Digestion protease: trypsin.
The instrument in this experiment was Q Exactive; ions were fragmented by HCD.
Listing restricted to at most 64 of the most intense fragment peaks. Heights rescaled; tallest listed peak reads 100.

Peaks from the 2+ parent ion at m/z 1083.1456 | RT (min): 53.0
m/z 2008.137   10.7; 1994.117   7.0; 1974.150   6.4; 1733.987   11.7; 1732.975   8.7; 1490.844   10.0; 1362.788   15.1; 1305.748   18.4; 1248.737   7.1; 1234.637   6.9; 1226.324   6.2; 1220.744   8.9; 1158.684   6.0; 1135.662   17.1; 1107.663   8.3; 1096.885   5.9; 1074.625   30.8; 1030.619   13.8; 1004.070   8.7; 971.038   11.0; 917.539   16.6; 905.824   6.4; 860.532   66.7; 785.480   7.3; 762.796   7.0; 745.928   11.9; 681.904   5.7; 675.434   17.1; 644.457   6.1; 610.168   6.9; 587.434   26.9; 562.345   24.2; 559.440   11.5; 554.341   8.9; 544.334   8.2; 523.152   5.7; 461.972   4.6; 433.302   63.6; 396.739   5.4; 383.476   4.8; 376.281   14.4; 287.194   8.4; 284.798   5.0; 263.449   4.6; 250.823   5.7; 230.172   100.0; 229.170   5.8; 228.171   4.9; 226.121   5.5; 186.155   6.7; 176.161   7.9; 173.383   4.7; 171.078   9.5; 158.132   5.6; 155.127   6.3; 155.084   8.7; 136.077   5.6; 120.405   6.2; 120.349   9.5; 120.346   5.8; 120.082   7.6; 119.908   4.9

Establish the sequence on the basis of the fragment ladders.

With m/z 1083.1456 and charge 2+, the precursor has a neutral mass of 2164.277 Da.

In the y series, reading runs from the C-terminus and begins at water plus a proton (19.018):
y1 376.281: +357.263 = K(+229.16)
y2 433.302: +57.021 = G
y3 562.345: +129.043 = E
y4 675.434: +113.089 = L/I
y6 917.539: +242.105 = a mass that would fit N + Q
y7 1030.619: +113.080 = L/I
y8 1158.684: +128.065 = Q
y9 1305.748: +147.064 = F
End of the y ladder to MH+: 859.54 = an unread stretch

b series, N-terminal end first, starting from the mass of a proton (1.007):
b1 587.434: +586.427 = K(+229.16) with the terminal +229.16
b2 644.457: +57.023 = G
b4 860.532: +216.075 = a mass that would fit D + T, or E + S
b6 1135.662: +275.130 = a mass that would fit F + Q
b7 1248.737: +113.075 = L/I
b8 1362.788: +114.051 = N
b9 1490.844: +128.056 = Q
b11 1732.975: +242.131 = a mass that would fit E + L/I
MH+ - H2O - last b ion: 414.30 = a mass that would fit G + K(+229.16)

So far the sequence reads [TMT6plex]-K[TMT6plex]G{216.075}FQLNQLEGK[TMT6plex], with masses in place of the unread parts. L = Leu or Ile.

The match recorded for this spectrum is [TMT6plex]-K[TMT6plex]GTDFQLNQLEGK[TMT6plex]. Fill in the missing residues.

- TD: calculated 216.075, observed 216.075
Whole peptide: calculated 2164.246 Da, measured 2164.277.

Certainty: 99%
Assignments: 376.281 y1 +K[TMT6plex] | 433.302 y2 +G | 562.345 y3 +E | 675.434 y4 +L | 917.539 y6 +NQ | 1030.619 y7 +L | 1158.684 y8 +Q | 1305.748 y9 +F | 587.434 b1 +[TMT6plex]-K[TMT6plex] | 644.457 b2 +G | 860.532 b4 +TD | 1135.662 b6 +FQ | 1248.737 b7 +L | 1362.788 b8 +N | 681.904 b8^2+ | 1490.844 b9 +Q | 745.928 b9^2+ | 1732.975 b11 +LE | 544.334 y3-H2O | 785.480 y5-H2O | 559.440 a1 | 1107.663 a6 | 1220.744 a7 | 1074.625 precursor-NH3^2+ | 120.082 F immonium | 230.172 intact tag | 1733.987 b11 isotope